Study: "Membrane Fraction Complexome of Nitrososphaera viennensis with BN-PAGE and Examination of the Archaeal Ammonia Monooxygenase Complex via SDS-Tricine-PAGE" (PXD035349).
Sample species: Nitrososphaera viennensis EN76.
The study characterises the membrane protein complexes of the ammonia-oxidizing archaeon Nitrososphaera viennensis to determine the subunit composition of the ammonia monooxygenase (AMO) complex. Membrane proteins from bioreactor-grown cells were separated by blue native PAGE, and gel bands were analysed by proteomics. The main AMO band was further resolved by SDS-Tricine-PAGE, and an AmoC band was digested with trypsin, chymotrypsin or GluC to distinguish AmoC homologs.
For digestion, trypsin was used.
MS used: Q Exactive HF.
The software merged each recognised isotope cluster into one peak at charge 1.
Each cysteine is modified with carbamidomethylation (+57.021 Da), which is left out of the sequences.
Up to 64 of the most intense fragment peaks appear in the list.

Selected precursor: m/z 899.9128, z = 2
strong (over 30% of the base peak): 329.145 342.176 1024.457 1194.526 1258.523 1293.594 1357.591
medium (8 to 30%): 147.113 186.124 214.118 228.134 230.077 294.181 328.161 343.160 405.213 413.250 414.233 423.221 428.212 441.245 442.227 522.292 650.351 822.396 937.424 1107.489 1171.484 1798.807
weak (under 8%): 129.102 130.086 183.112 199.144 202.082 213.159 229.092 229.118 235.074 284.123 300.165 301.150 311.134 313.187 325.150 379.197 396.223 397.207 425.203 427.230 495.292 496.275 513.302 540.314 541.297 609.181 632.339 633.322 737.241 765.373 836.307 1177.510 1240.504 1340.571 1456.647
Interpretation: IN[+0.9840]NVVSM[+15.9949]SDGDQVEFK
Estimated confidence: 0.65
Not ruled out: INN[+0.9840]VVSM[+15.9949]SDGDQVEFK, 0.30
The site of the modification is ambiguous.
Interpreted peaks, taking the likeliest candidate: y1 = 147.113 | y2 = 294.181 | y3 = 423.221 | y4 = 522.292 | y5 = 650.351 | y6 = 765.373 | y7 = 822.396 | y8 = 937.424 | y9 = 1024.457 | y10 = 1171.484 | y11 = 1258.523 | y12 = 1357.591 | y13 = 1456.647 | b2 = 229.118 | b3 = 343.160 | b4 = 442.227 | b5 = 541.297 | y1-H2O = 129.102 | y1-NH3 = 130.086 | y3-H2O = 405.213 | y5-H2O = 632.339 | y5-NH3 = 633.322 | y10-CH4SO = 1107.489 | y11-CH4SO = 1194.526 | y11-H2O = 1240.504 | y12-CH4SO = 1293.594 | y12-NH3 = 1340.571 | b3-H2O = 325.150 | b4-NH3 = 425.203 | a4 = 414.233 | a5 = 513.302 | precursor = 1798.807 | internal-NV-CO = 186.124 | internal-VV = 199.144 | internal-N[+0.9840]N-CO = 202.082 | internal-NV = 214.118 | internal-QV = 228.134 | internal-N[+0.9840]N = 230.077 | internal-SM[+15.9949] = 235.074 | internal-NVV = 313.187 | internal-N[+0.9840]NV = 329.145 | internal-N[+0.9840]NVV = 428.212